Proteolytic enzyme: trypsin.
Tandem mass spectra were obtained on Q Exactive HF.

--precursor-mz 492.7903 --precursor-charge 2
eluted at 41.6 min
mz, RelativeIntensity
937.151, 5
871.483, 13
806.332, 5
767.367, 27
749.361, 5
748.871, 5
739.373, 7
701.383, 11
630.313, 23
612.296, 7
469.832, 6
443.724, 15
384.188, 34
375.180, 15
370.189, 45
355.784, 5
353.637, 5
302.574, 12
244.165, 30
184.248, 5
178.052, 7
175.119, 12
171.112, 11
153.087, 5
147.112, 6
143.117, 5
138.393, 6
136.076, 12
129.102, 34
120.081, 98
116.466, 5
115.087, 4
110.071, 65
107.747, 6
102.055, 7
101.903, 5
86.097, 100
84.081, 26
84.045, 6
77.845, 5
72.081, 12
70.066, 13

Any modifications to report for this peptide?
No modifications to list.

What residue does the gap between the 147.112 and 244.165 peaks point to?
Peak-to-peak difference 97.053; matches proline (P), residue mass 97.053.

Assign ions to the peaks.
y1+ at 147.112; y2+ at 244.165; y7+ at 701.383; y9+ at 871.483; b2+ at 171.112; y1-H2O+ at 129.102; a2+ at 143.117; imm P at 70.066; imm K-NH3 at 84.081; imm L/I at 86.097

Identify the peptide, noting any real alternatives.
IGLASDALPK - 99%

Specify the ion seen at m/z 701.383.
m/z 701.383 is due to y7+, that is, the last 7 residues (ASDALPK), charge 1+.

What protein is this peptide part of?
Uncharacterized protein (ASPBRDRAFT_38929, A0A1L9UXU1), residues 124 to 133.